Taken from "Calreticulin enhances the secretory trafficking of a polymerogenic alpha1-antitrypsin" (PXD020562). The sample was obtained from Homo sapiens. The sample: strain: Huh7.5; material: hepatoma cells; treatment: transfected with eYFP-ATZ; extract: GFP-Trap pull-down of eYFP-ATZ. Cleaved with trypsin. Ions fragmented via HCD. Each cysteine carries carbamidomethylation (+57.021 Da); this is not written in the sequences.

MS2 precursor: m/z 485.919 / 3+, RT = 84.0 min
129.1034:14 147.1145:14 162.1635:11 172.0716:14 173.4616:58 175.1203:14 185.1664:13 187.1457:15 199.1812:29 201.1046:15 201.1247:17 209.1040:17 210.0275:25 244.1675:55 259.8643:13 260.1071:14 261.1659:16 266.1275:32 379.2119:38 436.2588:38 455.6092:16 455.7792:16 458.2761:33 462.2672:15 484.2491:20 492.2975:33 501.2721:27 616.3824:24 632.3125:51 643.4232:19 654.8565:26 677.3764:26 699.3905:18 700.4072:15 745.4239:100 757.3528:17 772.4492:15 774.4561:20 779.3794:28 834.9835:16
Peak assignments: [(244.1675, "y2"), (632.3125, "y5"), (379.2119, "b4"), (492.2975, "b5"), (266.1275, "b3"), (779.3794, "y6"), (501.2721, "y4"), (677.3764, "b7"), (484.2491, "y4-NH3"), (209.1040, "b2"), (129.1034, "y1-H2O"), (147.1145, "y1")]
Putative peptide: AHGLIGQFMQEPK (confident)
PTMs: none; Share of listed intensity explained: 36%; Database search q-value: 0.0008; Protein's organism: Homo sapiens; Measured neutral mass: 1454.735 Da; Order not shown by the fragments: A1-H2, G6-Q7, Q10-E11